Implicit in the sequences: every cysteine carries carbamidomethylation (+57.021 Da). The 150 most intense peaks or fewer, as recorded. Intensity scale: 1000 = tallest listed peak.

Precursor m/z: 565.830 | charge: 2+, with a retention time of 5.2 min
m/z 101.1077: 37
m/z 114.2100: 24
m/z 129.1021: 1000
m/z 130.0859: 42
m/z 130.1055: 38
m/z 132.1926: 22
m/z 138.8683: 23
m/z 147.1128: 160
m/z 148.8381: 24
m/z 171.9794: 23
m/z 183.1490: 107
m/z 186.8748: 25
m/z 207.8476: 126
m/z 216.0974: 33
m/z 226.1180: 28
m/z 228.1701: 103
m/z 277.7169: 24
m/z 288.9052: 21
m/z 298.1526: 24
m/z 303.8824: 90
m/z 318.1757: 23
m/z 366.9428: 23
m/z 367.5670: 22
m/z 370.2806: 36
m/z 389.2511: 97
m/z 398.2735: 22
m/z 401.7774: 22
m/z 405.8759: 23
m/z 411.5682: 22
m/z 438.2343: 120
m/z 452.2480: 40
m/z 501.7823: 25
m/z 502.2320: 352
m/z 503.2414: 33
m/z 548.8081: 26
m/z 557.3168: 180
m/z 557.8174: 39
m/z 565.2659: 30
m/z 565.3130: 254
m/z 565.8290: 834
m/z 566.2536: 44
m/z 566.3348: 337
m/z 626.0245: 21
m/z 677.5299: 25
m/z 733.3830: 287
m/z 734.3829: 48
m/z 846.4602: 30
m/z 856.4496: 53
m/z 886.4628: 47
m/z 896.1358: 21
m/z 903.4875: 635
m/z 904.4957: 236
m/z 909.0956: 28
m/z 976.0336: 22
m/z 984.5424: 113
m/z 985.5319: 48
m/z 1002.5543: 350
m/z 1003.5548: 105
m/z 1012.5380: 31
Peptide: KVGISQENKK - secure, 99%
Modified residues: none | Chemical formula: C48H87N15O16 | Theoretical neutral mass: 1129.6455 Da | From protein: PSME3-interacting protein (PSME3IP1, Q9GZU8) | Taxon: Homo sapiens | Observed mass: 1129.645 Da | Order not shown by the fragments: S5-E7
Fragment matches: 129.1021 [y1-H2O] | 565.8290 [prec^2] | 903.4875 [y8] | 1002.5543 [y9] | 566.3348 [prec^2 M+1] | 733.3830 [y6] | 904.4957 [y8 M+1] | 557.3168 [prec-NH3^2] | 147.1128 [y1] | 984.5424 [b9] | 1003.5548 [y9 M+1] | 228.1701 [b2] | 389.2511 [y3] | 856.4496 [b8] | 985.5319 [y9-NH3] | 734.3829 [y6 M+1] | 886.4628 [y8-NH3] | 130.0859 [y1-NH3] | 452.2480 [y8^2] | 557.8174 [prec-NH3^2 M+1] | 130.1055 [y1-H2O M+1] | 101.1077 [a1] | 370.2806 [a4] | 216.0974 [internal-SQ] | 846.4602 [y7] | 501.7823 [y9^2] | 398.2735 [b4]

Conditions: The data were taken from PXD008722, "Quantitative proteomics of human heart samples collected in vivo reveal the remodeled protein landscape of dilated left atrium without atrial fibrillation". This sample is of Homo sapiens origin. Conditions of this sample: material: right atrium biopsy; clinical group: mitral valve regurgitation; fraction: 1. Cleavage enzyme: trypsin. Note that the data were acquired on Q Exactive with HCD fragmentation.